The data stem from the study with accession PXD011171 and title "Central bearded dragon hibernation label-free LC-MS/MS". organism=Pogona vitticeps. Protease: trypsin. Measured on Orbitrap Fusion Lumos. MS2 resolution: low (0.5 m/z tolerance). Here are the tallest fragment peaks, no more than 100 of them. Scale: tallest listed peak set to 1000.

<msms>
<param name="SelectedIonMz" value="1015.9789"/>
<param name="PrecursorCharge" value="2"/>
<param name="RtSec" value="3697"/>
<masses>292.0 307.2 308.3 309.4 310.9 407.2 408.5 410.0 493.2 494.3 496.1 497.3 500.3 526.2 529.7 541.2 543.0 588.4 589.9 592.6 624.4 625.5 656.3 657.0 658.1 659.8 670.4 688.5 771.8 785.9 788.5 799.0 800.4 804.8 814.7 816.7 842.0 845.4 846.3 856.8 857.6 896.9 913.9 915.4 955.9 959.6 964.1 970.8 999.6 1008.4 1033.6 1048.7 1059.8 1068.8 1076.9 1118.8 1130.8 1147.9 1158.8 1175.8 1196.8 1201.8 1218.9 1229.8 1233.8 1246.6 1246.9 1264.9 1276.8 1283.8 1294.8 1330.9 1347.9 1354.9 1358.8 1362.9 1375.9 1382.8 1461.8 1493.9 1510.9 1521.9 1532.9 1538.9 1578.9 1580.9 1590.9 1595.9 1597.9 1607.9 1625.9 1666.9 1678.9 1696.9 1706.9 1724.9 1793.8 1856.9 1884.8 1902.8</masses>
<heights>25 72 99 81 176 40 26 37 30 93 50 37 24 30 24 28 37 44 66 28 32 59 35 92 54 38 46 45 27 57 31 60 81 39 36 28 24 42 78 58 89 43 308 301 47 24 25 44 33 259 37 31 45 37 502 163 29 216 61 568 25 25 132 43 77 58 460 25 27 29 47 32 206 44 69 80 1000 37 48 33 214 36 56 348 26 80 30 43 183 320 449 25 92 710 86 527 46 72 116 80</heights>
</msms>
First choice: NLDRAVEDYVAEYSVC[Carbamidomethyl]K [secure]
PTMs: carbamidomethylation on C16; Chemical formula: C87H135N23O31S; Theoretical neutral mass: 2029.9415 Da; Precursor error: +0.9 ppm; Explained intensity: 59%; Backbone bonds with an ion: 13 of 16; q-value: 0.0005; Protein's organism: Pogona vitticeps; Measured neutral mass: 2029.943 Da; Residues whose order the peaks leave open: N1-R4
Marked peaks: 307.2 y2 | 656.3 y5 | 913.9 b8 | 1048.7 a9 | 1059.8 b9-17 | 1076.9 b9 | 1118.8 y9 | 1147.9 a10 | 1158.8 b10-17 | 1175.8 b10 | 1218.9 a11 | 1229.8 b11-17 | 1233.8 y10 | 1246.9 b11 | 1347.9 a12 | 1358.8 b12-17 | 1362.9 y11 | 1375.9 b12 | 1461.8 y12 | 1510.9 a13 | 1521.9 b13-17 | 1532.9 y13 | 1538.9 b13 | 1597.9 a14 | 1607.9 b14-18 | 1625.9 b14 | 1706.9 b15-18 | 1724.9 b15 | 1884.8 b16